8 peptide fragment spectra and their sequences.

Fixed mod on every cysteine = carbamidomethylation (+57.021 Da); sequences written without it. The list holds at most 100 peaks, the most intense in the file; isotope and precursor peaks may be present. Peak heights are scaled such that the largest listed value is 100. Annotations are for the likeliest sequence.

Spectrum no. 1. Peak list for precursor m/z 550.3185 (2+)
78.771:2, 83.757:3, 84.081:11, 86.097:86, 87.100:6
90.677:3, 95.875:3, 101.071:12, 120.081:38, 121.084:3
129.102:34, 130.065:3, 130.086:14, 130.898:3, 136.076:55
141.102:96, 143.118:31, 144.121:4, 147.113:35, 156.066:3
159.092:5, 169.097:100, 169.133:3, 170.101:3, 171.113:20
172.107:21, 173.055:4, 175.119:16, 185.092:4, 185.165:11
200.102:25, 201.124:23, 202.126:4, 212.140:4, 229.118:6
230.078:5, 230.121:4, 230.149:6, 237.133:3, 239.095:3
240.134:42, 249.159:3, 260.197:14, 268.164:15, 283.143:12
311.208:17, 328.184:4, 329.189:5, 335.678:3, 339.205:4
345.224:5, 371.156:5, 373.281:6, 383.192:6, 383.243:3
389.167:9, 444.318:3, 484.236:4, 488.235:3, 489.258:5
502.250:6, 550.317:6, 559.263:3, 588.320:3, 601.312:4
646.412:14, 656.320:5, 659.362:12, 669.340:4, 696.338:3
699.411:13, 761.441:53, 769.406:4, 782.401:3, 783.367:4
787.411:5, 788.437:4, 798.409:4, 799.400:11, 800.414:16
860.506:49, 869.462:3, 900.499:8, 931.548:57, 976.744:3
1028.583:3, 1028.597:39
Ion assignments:
84.08	Imm-K-17
86.10	Imm-L/I
87.10	Imm-L/I isotope
129.10	y1-18
130.09	y1-17
141.10	a2
143.12	internal-AV-28
144.12	internal-AV-28 isotope
147.11	y1
169.10	b2
170.10	b2 isotope
171.11	internal-AV
212.14	a3
240.13	b3
260.20	y2
268.16	internal-PAV
311.21	a4
339.21	b4
373.28	y3
383.19	internal-PAVD
389.17	internal-DTTA
444.32	y4
484.24	internal-PAVDT
550.32	prec^2+
646.41	y6
656.32	b7
761.44	y7
860.51	y8
931.55	y9
1028.60	y10
First choice: APAVDTTALIK (prob. 90%)
Bond coverage: 9 of 10

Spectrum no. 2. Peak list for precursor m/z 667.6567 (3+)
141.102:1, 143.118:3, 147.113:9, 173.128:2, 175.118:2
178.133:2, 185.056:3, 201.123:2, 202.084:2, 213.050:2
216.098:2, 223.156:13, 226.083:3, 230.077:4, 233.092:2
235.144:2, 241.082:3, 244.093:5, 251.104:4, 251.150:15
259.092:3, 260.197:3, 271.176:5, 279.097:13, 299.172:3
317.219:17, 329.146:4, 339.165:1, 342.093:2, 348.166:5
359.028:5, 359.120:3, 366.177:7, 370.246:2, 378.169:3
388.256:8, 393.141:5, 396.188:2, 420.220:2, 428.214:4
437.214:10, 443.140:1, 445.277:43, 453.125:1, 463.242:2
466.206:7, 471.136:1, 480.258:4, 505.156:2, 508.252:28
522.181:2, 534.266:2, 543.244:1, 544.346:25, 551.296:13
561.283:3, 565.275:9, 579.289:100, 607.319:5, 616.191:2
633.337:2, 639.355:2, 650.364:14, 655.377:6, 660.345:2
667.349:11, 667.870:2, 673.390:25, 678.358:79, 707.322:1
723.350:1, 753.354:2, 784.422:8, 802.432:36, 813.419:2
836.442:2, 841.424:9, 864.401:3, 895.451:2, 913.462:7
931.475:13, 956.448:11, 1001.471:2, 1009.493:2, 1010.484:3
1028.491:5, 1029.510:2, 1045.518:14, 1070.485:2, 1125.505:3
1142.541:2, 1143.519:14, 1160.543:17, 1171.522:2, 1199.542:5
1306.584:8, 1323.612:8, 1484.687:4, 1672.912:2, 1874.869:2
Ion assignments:
147.11	y1
202.08	internal-DN-28
216.10	internal-NE-28
223.16	a2
226.08	internal-NE-18
230.08	internal-DN
241.08	internal-EE-18
244.09	internal-NE
251.10	internal-YD-28
251.15	b2
259.09	internal-EE
260.20	y2
279.10	internal-YD
299.17	internal-GAGI
317.22	y3
329.15	internal-DAAA
348.17	b3-18
359.12	internal-DNE
366.18	b3
370.25	y4-18
378.17	internal-VYD
388.26	y4
393.14	internal-YDN
437.21	b4
445.28	y5
480.26	a5
508.25	b5
522.18	internal-YDNE
544.35	y6
551.30	a6
561.28	b6-18
579.29	b6
650.36	a7
655.38	y7-18
660.35	b7-18
673.39	y7
678.36	b7
784.42	y8-18
802.43	y8
841.42	b8
913.46	y9-18
931.48	y9
956.45	b9
1028.49	y10-17
1045.52	y10
1070.49	b10
1142.54	y11-18
1143.52	y11-17
1160.54	y11
1199.54	b11
1306.58	y12-17
1323.61	y12
First choice: HIDAAAVYDNEEEVGAGIK (prob. 99%)
Bond coverage: 17 of 18; Species: Verticillium dahliae

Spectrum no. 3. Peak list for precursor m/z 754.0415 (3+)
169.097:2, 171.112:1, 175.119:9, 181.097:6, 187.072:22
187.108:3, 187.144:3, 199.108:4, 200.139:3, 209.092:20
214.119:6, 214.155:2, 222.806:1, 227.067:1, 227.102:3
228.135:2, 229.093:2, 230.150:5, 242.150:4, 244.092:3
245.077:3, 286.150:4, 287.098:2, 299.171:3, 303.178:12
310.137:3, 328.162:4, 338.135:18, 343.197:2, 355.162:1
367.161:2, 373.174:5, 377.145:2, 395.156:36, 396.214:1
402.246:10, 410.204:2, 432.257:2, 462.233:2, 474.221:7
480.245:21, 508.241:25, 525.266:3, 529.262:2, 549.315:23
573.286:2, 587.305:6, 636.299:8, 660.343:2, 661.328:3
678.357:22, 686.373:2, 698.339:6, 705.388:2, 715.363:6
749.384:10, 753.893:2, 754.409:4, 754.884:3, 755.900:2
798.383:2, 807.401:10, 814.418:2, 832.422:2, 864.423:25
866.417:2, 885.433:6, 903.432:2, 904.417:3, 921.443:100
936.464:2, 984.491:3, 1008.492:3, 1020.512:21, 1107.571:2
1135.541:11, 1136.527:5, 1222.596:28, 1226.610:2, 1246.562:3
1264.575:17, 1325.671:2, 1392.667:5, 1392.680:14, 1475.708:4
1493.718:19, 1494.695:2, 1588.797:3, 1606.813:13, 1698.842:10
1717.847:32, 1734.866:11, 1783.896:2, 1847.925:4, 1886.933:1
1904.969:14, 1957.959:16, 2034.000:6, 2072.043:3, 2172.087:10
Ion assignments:
171.11	internal-GL
175.12	y1
187.07	internal-EG
199.11	a2
200.14	internal-VQ-28
209.09	b2-18
214.12	internal-VGG
214.16	internal-LQ-28
227.07	internal-ED-18
227.10	b2
228.14	internal-VQ
230.15	internal-TK
242.15	internal-LQ
244.09	internal-GGE
245.08	internal-ED
286.15	y2-17
299.17	internal-GLQ
303.18	y2
338.14	b3-18
343.20	internal-QLT
355.16	internal-KED-18
373.17	internal-KED
395.16	b4-18
402.25	y3
474.22	internal-TKED
508.24	b5-18
525.27	internal-PEGLQ
549.32	y4
636.30	b6-18
660.34	y5-18
661.33	y5-17
678.36	y5
749.38	b7-18
807.40	y6
864.42	y7
903.43	y8-18
904.42	y8-17
921.44	y8
1020.51	y9
1107.57	b10-18
1135.54	y10
1222.60	b11-18
1246.56	y11-18
1264.58	y11
1392.68	y12
1475.71	y13-18
1493.72	y13
1588.80	y14-18
1606.81	y14
1717.85	y15-17
1734.87	y15
1904.97	y17
1957.96	b18
2034.00	y18
First choice: EPEGLQLTKEDVGGEEFVQR (prob. 99%)
Bond coverage: 17 of 19; Species: Verticillium dahliae

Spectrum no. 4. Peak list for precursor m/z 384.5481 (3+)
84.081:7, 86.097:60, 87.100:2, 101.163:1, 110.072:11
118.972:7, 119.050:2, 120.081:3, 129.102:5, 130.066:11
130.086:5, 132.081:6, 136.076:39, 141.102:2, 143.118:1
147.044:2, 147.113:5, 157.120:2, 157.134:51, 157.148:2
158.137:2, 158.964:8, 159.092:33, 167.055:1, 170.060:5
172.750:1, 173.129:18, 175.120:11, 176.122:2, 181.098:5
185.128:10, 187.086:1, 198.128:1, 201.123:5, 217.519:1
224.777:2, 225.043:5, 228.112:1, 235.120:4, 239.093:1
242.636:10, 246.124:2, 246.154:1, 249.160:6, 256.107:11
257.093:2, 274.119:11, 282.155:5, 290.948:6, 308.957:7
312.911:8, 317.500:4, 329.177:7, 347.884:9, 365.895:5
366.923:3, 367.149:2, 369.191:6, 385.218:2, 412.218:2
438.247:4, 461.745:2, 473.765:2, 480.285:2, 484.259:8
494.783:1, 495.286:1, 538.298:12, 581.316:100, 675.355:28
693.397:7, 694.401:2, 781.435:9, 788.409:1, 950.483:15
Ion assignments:
86.10	Imm-L/I
87.10	Imm-L/I isotope
110.07	Imm-H
157.13	a2
158.14	a2 isotope
159.09	Imm-W
173.13	internal-SI-28
175.12	y1
176.12	y1 isotope
185.13	b2
201.12	internal-SI
235.12	internal-PH
242.64	y4^2+
246.12	internal-WS-28
246.15	y2
256.11	internal-WS-18
274.12	internal-WS
282.16	y5-18^2+
484.26	y4
581.32	y5
781.44	y7
950.48	y8-17
First choice: ALWSIPHTAR (prob. 95%)
Bond coverage: 6 of 9

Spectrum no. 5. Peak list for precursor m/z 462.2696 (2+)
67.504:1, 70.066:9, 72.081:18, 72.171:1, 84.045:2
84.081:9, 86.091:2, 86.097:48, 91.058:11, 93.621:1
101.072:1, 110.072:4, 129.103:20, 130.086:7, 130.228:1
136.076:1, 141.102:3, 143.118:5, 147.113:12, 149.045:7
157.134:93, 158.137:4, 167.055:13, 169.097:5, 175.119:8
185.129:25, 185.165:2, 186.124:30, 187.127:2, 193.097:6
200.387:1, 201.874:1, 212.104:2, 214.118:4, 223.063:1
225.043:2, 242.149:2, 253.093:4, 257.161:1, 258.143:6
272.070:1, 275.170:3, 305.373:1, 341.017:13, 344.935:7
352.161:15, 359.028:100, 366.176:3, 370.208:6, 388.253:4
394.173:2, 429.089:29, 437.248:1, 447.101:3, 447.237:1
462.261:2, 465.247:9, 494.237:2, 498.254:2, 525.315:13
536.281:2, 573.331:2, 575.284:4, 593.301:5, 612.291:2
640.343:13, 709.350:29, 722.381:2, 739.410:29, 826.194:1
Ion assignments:
72.08	Imm-V
84.05	Imm-Q-17
84.08	Imm-K-17
86.10	Imm-L/I
101.07	Imm-Q
110.07	Imm-H
129.10	y1-18
130.09	y1-17
147.11	y1
157.13	a2
158.14	a2 isotope
185.13	b2
242.15	internal-LQ
253.09	internal-DH
257.16	y2-18
258.14	y2-17
275.17	y2
352.16	internal-VDH
366.18	internal-DHL
370.21	y6^2+
388.25	y3
465.25	internal-IVDH
494.24	internal-DHLQ
525.32	y4
536.28	b5
640.34	y5
722.38	y6-17
739.41	y6
First choice: AIVDHLQK (prob. 99%)
Bond coverage: 6 of 7; Species: Verticillium dahliae

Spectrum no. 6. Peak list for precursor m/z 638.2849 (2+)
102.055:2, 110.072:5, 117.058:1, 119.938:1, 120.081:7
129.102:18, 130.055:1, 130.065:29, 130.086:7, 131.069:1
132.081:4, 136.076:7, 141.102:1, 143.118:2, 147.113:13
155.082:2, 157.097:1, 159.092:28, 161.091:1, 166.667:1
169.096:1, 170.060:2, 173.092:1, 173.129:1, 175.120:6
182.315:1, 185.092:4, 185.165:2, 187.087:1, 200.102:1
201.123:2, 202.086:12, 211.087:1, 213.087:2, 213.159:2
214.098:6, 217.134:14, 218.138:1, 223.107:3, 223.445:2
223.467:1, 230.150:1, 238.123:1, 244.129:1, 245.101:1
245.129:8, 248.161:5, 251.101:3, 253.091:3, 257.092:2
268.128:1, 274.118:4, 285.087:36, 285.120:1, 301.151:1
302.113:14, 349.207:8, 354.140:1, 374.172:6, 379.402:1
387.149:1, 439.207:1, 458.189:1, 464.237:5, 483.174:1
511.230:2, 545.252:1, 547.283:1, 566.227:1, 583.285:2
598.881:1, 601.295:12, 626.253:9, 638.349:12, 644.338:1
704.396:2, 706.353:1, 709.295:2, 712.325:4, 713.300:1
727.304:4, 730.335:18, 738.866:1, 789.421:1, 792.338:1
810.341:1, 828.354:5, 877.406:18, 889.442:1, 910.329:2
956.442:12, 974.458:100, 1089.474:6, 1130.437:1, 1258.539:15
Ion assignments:
102.06	Imm-E
110.07	Imm-H
120.08	Imm-F
129.10	y1-18
130.09	y1-17
147.11	y1
159.09	Imm-W
185.09	internal-DP-28
213.09	internal-DP
217.13	internal-PF-28
218.14	internal-PF-28 isotope
230.15	y2-18
245.13	internal-PF
248.16	y2
253.09	internal-HD
274.12	a2
301.15	y5^2+
302.11	b2
349.21	y3
354.14	internal-HDT
374.17	internal-PFE
439.21	y7^2+
464.24	y4
511.23	internal-PFEH
545.25	y9^2+
583.29	y5-18
601.30	y5
626.25	internal-PFEHD
712.33	y6-18
727.30	internal-PFEHDT
730.34	y6
877.41	y7
956.44	y8-18
974.46	y8
First choice: WDPFEHDTTK (prob. 99%)
Bond coverage: 9 of 9

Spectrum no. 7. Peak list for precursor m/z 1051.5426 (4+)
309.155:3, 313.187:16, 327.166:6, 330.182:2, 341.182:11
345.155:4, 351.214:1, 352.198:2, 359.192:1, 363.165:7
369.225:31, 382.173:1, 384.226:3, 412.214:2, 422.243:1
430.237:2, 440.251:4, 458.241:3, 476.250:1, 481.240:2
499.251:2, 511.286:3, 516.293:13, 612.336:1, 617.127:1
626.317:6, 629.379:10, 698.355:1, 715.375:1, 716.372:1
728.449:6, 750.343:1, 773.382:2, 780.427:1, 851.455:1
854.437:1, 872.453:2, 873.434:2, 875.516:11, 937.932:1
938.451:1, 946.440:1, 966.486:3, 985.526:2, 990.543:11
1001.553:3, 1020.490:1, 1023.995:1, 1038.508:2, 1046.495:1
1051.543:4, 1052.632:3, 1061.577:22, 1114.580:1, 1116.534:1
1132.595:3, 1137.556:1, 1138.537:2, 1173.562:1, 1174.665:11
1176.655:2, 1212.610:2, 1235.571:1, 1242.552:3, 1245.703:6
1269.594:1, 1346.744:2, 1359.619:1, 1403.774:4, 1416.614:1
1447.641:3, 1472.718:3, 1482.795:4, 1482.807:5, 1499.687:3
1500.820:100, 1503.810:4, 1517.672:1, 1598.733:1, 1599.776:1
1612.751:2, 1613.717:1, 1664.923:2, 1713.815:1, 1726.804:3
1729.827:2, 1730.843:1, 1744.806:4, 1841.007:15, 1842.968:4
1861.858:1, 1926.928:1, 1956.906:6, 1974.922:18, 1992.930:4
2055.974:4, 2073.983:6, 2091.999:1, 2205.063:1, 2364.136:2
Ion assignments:
327.17	internal-PGTA
341.18	internal-PSGV
345.16	b3-18
351.21	y3-18
352.20	y3-17
359.19	internal-TIGS
363.17	b3
369.23	y3
440.25	internal-PGTAI
458.24	b4-18
476.25	b4
511.29	internal-PGTAIA
516.29	y4
629.38	y5
715.38	b7-18
716.37	b7-17
728.45	y6
875.52	y7
937.93	b17-17^2+
946.44	b17^2+
990.54	y8
1046.50	b19^2+
1051.54	prec^4+
1061.58	y9
1137.56	b21-18^2+
1173.56	b22-17^2+
1174.67	y10
1235.57	b11
1245.70	y11
1346.74	y12
1403.77	y13
1447.64	b13
1482.81	y14-18
1500.82	y14
1613.72	b15-18
1726.80	b16-18
1729.83	b34-17^2+
1744.81	b16
1841.01	y18
1974.92	b18-18
1992.93	b18
2073.98	b19-18
2092.00	b19
2205.06	b20
First choice: FNTIGSISYDHPDPSIFTVLSAPSGVPGTAIADFVIFPPR (prob. 99%)
Bond coverage: 22 of 39

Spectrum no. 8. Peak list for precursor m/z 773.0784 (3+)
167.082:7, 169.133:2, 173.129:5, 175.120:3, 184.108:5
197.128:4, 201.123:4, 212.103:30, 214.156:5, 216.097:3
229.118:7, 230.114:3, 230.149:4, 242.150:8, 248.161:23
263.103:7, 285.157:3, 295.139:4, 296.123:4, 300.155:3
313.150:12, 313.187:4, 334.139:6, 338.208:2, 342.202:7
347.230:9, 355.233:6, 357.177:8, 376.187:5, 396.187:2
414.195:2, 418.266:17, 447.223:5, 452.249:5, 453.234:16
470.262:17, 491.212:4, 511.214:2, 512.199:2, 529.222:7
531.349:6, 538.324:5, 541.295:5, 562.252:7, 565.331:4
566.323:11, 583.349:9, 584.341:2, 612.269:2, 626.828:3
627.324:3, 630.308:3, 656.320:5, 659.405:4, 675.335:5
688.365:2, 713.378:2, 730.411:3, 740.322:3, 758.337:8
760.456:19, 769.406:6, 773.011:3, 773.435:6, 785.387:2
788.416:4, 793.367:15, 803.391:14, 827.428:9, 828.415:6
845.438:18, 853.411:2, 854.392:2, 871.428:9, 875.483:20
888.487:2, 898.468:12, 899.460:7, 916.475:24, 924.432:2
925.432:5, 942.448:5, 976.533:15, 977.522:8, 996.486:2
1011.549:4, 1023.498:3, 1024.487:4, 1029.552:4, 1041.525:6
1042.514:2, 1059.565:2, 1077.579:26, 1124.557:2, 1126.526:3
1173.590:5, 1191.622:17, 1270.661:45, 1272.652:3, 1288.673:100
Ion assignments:
184.11	internal-PN-28
201.12	y4-17^2+
212.10	internal-PN
214.16	a2
216.10	internal-NT
229.12	internal-LD
230.11	internal-TQ
230.15	y2-18
242.15	b2
248.16	y2
263.10	internal-FD
295.14	internal-PNT-18
300.16	internal-DAI
313.15	internal-PNT
313.19	internal-QIA
334.14	internal-FDA
338.21	b3-17
342.20	internal-LLD
347.23	y3
355.23	b3
376.19	internal-DLF
414.20	internal-PNTT
418.27	y4
447.22	internal-LFDA
452.25	b4-18
453.23	b4-17
470.26	b4
491.21	internal-DLFD
529.22	internal-PNTTD
531.35	y5
565.33	b5-18
566.32	b5-17
583.35	b5
659.41	y6
713.38	b6-17
730.41	b6
760.46	y7
827.43	b7-18
828.42	b7-17
845.44	b7
875.48	y8
888.49	a8
898.47	b8-18
899.46	b8-17
916.48	b8
976.53	y9
1011.55	b9-18
1029.55	b9
1059.57	y10-18
1077.58	y10
1191.62	y11
1270.66	y12-18
1288.67	y12
First choice: QLLDLFDAIPNTTDTQIAVTK (prob. 99%)
Bond coverage: 18 of 20; Species: Verticillium dahliae

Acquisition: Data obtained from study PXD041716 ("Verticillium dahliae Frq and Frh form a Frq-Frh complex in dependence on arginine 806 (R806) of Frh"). Derived from Verticillium dahliae JR2. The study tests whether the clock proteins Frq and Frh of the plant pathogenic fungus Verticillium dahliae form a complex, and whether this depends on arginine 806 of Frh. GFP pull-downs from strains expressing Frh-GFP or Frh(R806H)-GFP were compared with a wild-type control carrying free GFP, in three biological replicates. Digestion protease: trypsin. The mass spectrometer was Q Exactive HF. Fragments with a clear isotope pattern were recalculated as singly charged ions.